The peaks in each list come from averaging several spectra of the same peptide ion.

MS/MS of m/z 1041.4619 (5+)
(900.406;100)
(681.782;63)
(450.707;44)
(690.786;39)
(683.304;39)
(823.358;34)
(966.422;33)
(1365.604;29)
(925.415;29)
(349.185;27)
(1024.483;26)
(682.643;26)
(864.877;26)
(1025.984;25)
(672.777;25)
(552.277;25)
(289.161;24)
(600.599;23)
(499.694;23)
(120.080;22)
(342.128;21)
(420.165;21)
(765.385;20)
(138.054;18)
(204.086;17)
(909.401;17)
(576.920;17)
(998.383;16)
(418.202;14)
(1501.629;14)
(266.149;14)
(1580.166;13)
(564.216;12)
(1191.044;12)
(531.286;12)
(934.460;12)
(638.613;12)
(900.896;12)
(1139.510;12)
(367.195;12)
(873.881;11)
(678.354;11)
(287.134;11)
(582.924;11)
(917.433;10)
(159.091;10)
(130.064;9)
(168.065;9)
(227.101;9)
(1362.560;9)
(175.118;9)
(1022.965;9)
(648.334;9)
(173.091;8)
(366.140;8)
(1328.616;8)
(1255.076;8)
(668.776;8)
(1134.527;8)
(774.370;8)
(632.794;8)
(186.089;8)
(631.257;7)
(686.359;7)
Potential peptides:
1. [+144.1021]-C[+57.0215]DGSPRT[+79.9663]PPSTPPATANLSADDDFQNTDLRTWEPEDVC[+57.0215]SFLENR: 0.95
Modified residues: an iTRAQ 4-plex tag on the N-terminus, carbamidomethylation on C1, phosphorylation on T7 and carbamidomethylation on C38; Formula: C213[13C]3H329N61[15N]O82PS2; Theoretical neutral mass: 5202.2730 Da; Share of listed intensity explained: 76%; Bond coverage: 22 of 43; Source protein: Deoxynucleoside triphosphate triphosphohydrolase SAMHD1 (Samhd1, Q60710); Location: 46-89; Protein's organism: Mus musculus
Annotation: 120.080 = imm F; 159.091 = imm W; 173.091 = int. AT; 175.118 = y1; 186.089 = int. AN; 227.101 = int. EP; 266.149 = y4++; 287.134 = int. TAN; 289.161 = y2; 342.128 = int. PED; 367.195 = int. TPPA; 418.202 = y3; 420.165 = b2; 450.707 = b7-H3PO4++; 499.694 = b7++; 531.286 = y4; 552.277 = int. PPATAN; 564.216 = b4; 631.257 = b10-H2O++; 678.354 = y5; 681.782 = b11-H2O++; 683.304 = y11++; 690.786 = b11++; 765.385 = y6; 774.370 = b14-H3PO4++; 823.358 = b14++; 864.877 = b15-H2O++; 873.881 = b15++; 900.406 = b7-H3PO4; 909.401 = b16++; 917.433 = b17-H3PO4++; 925.415 = y7; 966.422 = b17++; 998.383 = b7; 1022.965 = b18++; 1024.483 = y8; 1025.984 = y16++; 1139.510 = y9; 1191.044 = y19++; 1255.076 = y20++; 1362.560 = b11-H2O; 1365.604 = y11; 1580.166 = y26++

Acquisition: Material from Mus musculus was analysed. Fragmentation was done with HCD.